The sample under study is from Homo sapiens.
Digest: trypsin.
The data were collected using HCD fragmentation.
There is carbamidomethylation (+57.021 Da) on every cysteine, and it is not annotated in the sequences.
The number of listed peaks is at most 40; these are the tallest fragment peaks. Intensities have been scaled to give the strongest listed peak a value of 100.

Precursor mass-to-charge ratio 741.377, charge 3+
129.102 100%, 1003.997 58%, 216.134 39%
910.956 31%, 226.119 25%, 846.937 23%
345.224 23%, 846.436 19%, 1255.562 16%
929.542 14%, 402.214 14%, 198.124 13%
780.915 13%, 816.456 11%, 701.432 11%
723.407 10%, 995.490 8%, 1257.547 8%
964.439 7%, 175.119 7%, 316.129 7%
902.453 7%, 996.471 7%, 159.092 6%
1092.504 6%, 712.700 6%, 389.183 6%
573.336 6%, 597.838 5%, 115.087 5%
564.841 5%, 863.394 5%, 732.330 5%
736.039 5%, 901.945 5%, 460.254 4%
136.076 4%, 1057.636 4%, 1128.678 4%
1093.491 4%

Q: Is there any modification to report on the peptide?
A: No, none to report.

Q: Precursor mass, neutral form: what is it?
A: With 1.00728 as the proton mass, (m/z − 1.00728) × 3 = 2221.109 Da.

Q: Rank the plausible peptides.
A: SKWEMDTSEAKLDKLDGLR
Assignment confidence: 0.99

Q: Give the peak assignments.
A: 1003.997 = y17++, 216.134 = b2+, 910.956 = y16++, 846.937 = y15++ M+1, 345.224 = y3+, 846.436 = y15++, 929.542 = y8+, 402.214 = b3+, 198.124 = b2-H2O+, 780.915 = y14++, 816.456 = y7+, 701.432 = y6+, 723.407 = y13++, 995.490 = y17-NH3++, 175.119 = y1+, 316.129 = int WE, 902.453 = y16-H2O++ M+1, 159.092 = W immonium, 573.336 = y5+, 564.841 = y10++, 901.945 = y16-H2O++, 460.254 = y4+, 1057.636 = y9+, 1128.678 = y10+

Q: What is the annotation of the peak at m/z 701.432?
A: That's y6+ at m/z 701.432, in other words the last 6 residues (KLDGLR), charge 1+.

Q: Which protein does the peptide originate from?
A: YLP motif-containing protein 1 (YLPM1, P49750), residues 2043 to 2061.

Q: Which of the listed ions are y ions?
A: y1, y3, y4, y5, y6, y7, y8, y9, y10, y13, y14, y15, y16 and y17.